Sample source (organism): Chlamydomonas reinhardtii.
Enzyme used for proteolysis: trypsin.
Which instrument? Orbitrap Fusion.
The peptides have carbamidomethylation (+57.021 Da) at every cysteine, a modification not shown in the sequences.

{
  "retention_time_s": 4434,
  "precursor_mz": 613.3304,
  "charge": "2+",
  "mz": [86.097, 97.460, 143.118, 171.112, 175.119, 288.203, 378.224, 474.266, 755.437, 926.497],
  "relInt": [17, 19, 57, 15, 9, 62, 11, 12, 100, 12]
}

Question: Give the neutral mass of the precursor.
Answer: 1224.646 Da, where the mass equals 2 times (m/z − 1.00728).

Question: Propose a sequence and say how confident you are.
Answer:
- GLEGNPAIADIR: confident, 99%

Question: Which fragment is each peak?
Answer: 755.437 = y7, 288.203 = y2, 143.118 = a2, 86.097 = L/I immonium, 171.112 = b2, 926.497 = y9, 474.266 = y4, 378.224 = y7^2+, 175.119 = y1

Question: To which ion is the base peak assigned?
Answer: The ion observed at m/z 755.437 is y7. It represents the last 7 residues (PAIADIR), charge 1+.

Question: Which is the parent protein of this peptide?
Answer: Serine hydroxymethyltransferase (CHLRE_06g293950v5, A0A2K3DQH9), residues 454 to 465.

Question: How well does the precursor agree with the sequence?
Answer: The m/z calculates to 613.3304, so the error is 0.0 ppm.